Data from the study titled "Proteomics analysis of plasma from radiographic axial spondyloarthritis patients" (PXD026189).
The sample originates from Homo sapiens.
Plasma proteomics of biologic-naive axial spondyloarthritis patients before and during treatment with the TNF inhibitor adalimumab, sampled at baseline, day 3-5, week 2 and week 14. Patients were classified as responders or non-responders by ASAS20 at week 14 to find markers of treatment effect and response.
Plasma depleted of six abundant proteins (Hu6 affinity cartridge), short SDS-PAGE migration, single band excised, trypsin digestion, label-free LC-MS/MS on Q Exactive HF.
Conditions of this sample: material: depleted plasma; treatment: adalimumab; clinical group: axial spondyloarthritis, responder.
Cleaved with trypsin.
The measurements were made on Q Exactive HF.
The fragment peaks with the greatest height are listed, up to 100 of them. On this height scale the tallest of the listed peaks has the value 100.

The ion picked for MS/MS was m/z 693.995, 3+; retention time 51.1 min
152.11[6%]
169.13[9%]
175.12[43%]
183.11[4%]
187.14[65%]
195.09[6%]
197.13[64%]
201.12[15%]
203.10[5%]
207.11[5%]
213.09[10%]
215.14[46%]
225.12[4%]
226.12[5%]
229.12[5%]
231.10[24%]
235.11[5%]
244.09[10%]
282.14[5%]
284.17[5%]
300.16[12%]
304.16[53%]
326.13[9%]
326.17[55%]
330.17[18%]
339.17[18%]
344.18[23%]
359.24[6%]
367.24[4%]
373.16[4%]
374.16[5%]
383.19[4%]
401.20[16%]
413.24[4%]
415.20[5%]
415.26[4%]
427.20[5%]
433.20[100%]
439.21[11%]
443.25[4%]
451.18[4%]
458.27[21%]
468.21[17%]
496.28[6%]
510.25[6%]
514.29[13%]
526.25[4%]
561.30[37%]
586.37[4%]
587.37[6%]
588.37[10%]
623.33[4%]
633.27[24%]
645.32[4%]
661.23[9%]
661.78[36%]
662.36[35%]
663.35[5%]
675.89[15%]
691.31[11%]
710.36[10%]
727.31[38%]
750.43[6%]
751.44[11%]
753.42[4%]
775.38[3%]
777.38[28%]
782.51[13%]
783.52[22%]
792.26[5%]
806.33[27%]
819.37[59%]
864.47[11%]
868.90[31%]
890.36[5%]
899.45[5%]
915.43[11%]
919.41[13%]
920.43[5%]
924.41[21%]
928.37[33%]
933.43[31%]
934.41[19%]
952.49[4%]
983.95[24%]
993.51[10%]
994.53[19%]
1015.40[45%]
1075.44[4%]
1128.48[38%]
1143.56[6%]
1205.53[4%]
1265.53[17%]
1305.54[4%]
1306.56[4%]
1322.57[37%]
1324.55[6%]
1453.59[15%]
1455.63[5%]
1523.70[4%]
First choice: ITEVALMGHLSC(+47.98)DTKEER
Confidence: probable
Close rivals: -
Formula: C84H142N24O33S2
Theoretical neutral mass: 2078.9613 Da
Bond coverage: 16 of 17
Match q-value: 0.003
Source protein: Apolipoprotein B-100 (APOB, P04114)
Species: Homo sapiens
Measured neutral mass: 2078.963 Da
Peak labels: 175.12 (y(1)), 304.16 (y(2)), 433.20 (y(3)), 561.30 (y(4)), 777.38 (y(6)), 928.37 (y(7)), 1015.40 (y(8)), 1128.48 (y(9)), 1265.53 (y(10)), 633.27 (y(10)²⁺), 1322.57 (y(11)), 661.78 (y(11)²⁺), 1453.59 (y(12)), 727.31 (y(12)²⁺), 819.37 (y(14)²⁺), 868.90 (y(15)²⁺), 933.43 (y(16)²⁺), 983.95 (y(17)²⁺), 215.14 (b(2)), 344.18 (b(3)), 443.25 (b(4)), 514.29 (b(5)), 952.49 (b(9)), 645.32 (y(5)-NH3), 1305.54 (y(11)-NH3), 924.41 (y(16)-H2O²⁺), 197.13 (b(2)-H2O), 326.17 (b(3)-H2O), 496.28 (b(5)-H2O), 187.14 (a(2)), 183.11 (internal LS-H2O), 195.09 (internal GH), 201.12 (internal LS), 203.10 (internal TE-CO), 213.09 (internal TE-H2O), 229.12 (internal EV), 231.10 (internal TE), 282.14 (internal EVA-H2O), 300.16 (internal EVA), 326.13 (internal MGH), 330.17 (internal TEV), 401.20 (internal TEVA), 413.24 (internal EVAL), 439.21 (internal LMGH)